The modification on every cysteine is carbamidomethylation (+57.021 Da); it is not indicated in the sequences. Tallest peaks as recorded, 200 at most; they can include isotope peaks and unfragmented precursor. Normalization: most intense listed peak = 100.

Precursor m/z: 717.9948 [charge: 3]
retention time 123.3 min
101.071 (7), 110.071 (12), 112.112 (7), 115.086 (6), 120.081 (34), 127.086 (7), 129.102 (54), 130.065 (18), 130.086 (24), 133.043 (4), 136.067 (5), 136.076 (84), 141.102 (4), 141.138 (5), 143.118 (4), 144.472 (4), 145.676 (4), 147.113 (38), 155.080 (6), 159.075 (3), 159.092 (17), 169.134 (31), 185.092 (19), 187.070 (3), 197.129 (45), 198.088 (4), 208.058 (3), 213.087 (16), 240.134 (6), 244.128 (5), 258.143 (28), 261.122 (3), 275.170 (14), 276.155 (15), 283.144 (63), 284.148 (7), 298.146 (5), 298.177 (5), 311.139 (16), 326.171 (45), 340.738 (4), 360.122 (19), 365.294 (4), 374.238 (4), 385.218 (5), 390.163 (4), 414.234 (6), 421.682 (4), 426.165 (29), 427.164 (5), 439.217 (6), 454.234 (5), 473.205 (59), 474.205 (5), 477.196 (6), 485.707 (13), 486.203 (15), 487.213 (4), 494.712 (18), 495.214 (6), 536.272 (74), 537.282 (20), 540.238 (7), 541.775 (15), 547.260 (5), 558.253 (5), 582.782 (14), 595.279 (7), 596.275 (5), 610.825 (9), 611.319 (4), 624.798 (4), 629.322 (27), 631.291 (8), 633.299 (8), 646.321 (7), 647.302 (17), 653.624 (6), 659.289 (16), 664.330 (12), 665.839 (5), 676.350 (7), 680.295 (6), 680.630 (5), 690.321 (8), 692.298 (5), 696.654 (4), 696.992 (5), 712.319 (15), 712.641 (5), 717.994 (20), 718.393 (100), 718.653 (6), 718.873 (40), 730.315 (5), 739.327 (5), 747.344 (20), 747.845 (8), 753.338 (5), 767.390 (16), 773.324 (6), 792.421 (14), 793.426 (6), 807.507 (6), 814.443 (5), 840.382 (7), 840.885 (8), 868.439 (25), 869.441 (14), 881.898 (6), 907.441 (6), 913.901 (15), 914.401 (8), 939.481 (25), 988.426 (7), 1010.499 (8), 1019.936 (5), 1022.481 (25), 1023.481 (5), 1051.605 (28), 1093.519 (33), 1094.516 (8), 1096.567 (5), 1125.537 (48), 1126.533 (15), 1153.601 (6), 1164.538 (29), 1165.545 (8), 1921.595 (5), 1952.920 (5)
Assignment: [+42.0106]-LGEMWNNTAADDKQPYEK
Confidence in the match: 0.99
Could also be: none close
Mods: acetylation on the N-terminus | Molecular formula: C93H138N24O33S | Calculated monoisotopic mass: 2150.9579 Da | Error: +2.2 ppm | Backbone bonds with an ion: 14 of 17 | Protein's organism: Homo sapiens | Measured neutral mass: 2150.963 Da | Order not shown by the fragments: L1-M4
Annotated peaks: 101.071 is imm Q, 129.102 is y1-H2O, 130.086 is y1-NH3, 136.076 is imm Y, 147.113 is y1, 159.092 is imm W, 244.128 is int(TAA), 258.143 is y2-H2O, 276.155 is y2, 390.163 is int(PYE), 439.217 is y3, 454.234 is y7++, 473.205 is b4, 474.205 is b4 isotope, 487.213 is int(DDKQ), 536.272 is y4, 547.260 is y9++, 582.782 is y10++, 624.798 is y11-NH3++, 631.291 is a5, 633.299 is y11++, 646.321 is y5-H2O, 647.302 is y5-NH3, 659.289 is b5, 664.330 is y5, 690.321 is y12++, 712.319 is p-NH3+++, 717.994 is p+++, 747.344 is y13++, 747.845 is y13++ isotope, 773.324 is b6, 792.421 is y6, 793.426 is y6 isotope, 840.382 is y14++, 840.885 is y14++ isotope, 907.441 is y7, 988.426 is b8, 1022.481 is y8, 1023.481 is y8 isotope, 1093.519 is y9, 1094.516 is y9 isotope, 1164.538 is y10, 1165.545 is y10 isotope

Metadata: The sample was sourced from Homo sapiens. Experimental condition: fraction: 03. Proteins were cut into peptides with trypsin. Precursor fragmentation: HCD.